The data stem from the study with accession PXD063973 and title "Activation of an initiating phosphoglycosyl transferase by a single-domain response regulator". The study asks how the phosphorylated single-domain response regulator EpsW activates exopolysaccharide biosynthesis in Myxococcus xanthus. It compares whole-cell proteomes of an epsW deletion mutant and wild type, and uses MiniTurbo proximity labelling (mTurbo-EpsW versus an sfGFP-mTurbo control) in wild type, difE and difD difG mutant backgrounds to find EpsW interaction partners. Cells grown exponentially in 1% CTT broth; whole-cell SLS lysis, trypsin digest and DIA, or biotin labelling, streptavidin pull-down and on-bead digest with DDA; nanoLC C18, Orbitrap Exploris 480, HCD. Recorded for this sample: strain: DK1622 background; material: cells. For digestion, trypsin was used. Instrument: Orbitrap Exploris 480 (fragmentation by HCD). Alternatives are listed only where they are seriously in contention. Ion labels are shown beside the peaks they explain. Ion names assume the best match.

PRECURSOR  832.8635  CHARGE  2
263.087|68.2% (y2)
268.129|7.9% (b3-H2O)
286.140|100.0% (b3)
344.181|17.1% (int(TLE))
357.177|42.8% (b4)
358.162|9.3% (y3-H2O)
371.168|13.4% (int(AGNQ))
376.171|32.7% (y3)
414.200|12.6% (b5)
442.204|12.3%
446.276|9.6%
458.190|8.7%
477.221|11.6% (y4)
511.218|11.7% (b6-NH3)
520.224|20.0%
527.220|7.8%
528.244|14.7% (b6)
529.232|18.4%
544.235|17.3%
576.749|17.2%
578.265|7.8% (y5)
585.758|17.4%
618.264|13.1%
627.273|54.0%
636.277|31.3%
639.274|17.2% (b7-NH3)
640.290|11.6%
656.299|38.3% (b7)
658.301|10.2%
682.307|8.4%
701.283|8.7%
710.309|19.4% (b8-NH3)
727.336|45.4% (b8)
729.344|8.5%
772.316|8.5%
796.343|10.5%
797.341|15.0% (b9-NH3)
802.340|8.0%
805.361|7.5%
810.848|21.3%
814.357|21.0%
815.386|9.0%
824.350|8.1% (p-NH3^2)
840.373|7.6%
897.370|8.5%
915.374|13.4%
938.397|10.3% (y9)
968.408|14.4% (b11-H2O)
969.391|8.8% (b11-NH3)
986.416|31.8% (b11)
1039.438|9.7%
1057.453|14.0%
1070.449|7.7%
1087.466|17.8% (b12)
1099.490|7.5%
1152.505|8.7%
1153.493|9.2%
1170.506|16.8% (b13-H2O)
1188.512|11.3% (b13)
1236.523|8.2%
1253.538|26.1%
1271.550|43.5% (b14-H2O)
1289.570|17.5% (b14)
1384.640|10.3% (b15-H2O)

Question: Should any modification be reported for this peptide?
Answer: None to report.

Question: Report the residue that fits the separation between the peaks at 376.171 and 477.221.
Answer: For a gap of 101.050, the match is threonine (T), with residue mass 101.048.

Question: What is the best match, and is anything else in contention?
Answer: DVAAGNQASGDTTTLED
Estimated probability: 99%

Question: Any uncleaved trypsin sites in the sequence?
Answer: Missed cleavages: none.

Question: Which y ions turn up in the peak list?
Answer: y2, y3, y4, y5 and y9.